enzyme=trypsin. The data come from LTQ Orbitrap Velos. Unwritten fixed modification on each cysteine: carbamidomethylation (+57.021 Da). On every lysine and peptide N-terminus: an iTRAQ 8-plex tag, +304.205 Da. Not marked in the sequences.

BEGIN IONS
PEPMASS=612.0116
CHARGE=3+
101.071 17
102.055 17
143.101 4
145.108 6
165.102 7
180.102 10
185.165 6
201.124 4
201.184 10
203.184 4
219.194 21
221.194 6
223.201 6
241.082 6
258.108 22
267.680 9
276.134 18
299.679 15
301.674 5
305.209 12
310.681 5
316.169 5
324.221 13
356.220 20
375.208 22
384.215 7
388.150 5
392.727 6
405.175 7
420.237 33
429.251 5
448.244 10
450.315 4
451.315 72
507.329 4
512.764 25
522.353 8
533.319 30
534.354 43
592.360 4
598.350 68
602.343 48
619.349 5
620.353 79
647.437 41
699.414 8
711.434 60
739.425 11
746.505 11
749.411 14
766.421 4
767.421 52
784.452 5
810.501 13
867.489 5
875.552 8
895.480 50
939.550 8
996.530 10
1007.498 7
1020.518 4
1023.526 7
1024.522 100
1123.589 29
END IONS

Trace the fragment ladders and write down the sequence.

Since the precursor at m/z 612.0116 has charge 3+, its neutral mass is 1833.013 Da.

y ions read from the C-terminal end; the starting point is water plus a proton (19.018):
y1 451.315: +432.297 = K(+304.21)
y2 598.350: +147.035 = M(+15.99)
y3 711.434: +113.084 = L/I
y4 810.501: +99.067 = V
y5 939.550: +129.049 = E
Delta mass, final y ion to intact peptide (MH+): 894.47 = a stretch of undetermined residues

b series (read from the N-terminus; start 1.007, a proton):
b1 420.237: +419.230 = D with the terminal +304.21
b2 533.319: +113.082 = L/I
b3 620.353: +87.034 = S
b4 767.421: +147.068 = F
b5 895.480: +128.059 = Q
b6 1024.522: +129.042 = E
b7 1123.589: +99.067 = V
Mass difference, last b ion to MH+ minus H2O: 692.42 = a stretch of undetermined residues

For the matched peptide, DLSFQEVLM(+15.99)K, the calculated mass is 1833.017 Da. The masses do not tell L from I, so that choice is not read from the ladders.

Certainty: confident
Annotated peaks: 101.071 (imm. Q) | 102.055 (imm. E) | 201.124 (int LS) | 258.108 (int QE) | 267.680 (y2-CH4SO++) | 276.134 (int FQ) | 299.679 (y2++) | 305.209 (cleaved tag) | 324.221 (y3-CH4SO++) | 356.220 (y3++) | 405.175 (int FQE) | 420.237 (b1+) | 451.315 (y1+) | 533.319 (b2+) | 534.354 (y2-CH4SO+) | 592.360 (a3+) | 598.350 (y2+) | 602.343 (b3-H2O+) | 620.353 (b3+) | 647.437 (y3-CH4SO+) | 711.434 (y3+) | 739.425 (a4+) | 746.505 (y4-CH4SO+) | 749.411 (b4-H2O+) | 767.421 (b4+) | 810.501 (y4+) | 867.489 (a5+) | 875.552 (y5-CH4SO+) | 895.480 (b5+) | 939.550 (y5+) | 996.530 (a6+) | 1007.498 (b6-NH3+) | 1024.522 (b6+) | 1123.589 (b7+)